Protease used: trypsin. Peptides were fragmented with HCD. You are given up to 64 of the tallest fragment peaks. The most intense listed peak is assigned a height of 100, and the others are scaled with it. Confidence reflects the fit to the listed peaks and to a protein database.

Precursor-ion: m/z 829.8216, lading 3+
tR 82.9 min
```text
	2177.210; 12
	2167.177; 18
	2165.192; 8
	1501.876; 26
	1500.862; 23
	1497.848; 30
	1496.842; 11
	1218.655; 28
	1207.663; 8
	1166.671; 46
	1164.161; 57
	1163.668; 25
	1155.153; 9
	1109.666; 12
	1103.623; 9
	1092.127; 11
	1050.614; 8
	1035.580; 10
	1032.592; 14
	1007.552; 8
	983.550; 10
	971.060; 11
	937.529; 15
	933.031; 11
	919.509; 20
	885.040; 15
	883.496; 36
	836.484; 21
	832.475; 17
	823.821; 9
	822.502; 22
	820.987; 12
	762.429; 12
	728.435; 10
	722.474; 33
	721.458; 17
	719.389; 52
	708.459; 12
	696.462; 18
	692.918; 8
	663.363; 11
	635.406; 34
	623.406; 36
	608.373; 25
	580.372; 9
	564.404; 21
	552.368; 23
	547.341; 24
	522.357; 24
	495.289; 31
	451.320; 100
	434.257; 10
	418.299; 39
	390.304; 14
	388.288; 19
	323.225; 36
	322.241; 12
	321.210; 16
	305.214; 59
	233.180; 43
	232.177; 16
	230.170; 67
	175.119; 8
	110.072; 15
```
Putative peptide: [TMTpro]-LEGDLSLADK[TMTpro]DVTAK[TMTpro]
Certainty: 0.99
Molecular formula: C91[13C]21H190N20[15N]6O35
Precursor error: +0.6 ppm
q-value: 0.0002
Source protein: Protein AHNAK2 (AHNAK2, Q8IVF2)
Protein's organism: Homo sapiens
Assignments:
451.32  y1
522.36  y2
623.41  y3
722.47  y4
635.41  y6 2+
692.92  y7 2+
728.44  y8 2+
885.04  y11 2+
971.06  y13 2+
1035.58  y14 2+
418.30  b1
547.34  b2
719.39  b4
832.48  b5
919.51  b6
1032.59  b7
1103.62  b8
1218.66  b9
883.50  b11 2+
933.03  b12 2+
983.55  b13 2+
390.30  a1
823.82  precursor-H2O 3+
663.36  int DK[TMTpro]D
762.43  int DK[TMTpro]DV
305.21  whole tag